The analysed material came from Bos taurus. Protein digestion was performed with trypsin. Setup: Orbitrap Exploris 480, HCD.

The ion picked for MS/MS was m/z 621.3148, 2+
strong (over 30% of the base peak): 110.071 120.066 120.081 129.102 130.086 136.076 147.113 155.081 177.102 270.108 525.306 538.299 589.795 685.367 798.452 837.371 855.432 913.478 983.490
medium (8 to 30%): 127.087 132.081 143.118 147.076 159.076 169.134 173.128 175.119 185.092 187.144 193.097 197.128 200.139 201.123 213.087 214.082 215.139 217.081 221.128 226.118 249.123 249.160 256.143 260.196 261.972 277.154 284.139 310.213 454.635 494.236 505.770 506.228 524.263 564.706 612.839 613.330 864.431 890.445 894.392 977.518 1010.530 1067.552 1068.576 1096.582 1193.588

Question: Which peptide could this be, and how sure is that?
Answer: SSGPDLFSYIR
Estimated probability: 99%

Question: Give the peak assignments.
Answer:
120.081 Imm-F
136.076 Imm-Y
147.076 a2
175.119 y1
214.082 b3-H2O
270.108 GPD internal
505.770 y8 2+
538.299 y4
685.367 y5
798.452 y6
913.478 y7
1010.530 y8
1067.552 y9

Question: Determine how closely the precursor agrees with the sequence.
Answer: Computed m/z 621.3117, giving +5.0 ppm error.

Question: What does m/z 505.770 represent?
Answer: The signal at m/z 505.770 corresponds to y8 2+, namely the last 8 residues (PDLFSYIR), charge 2+.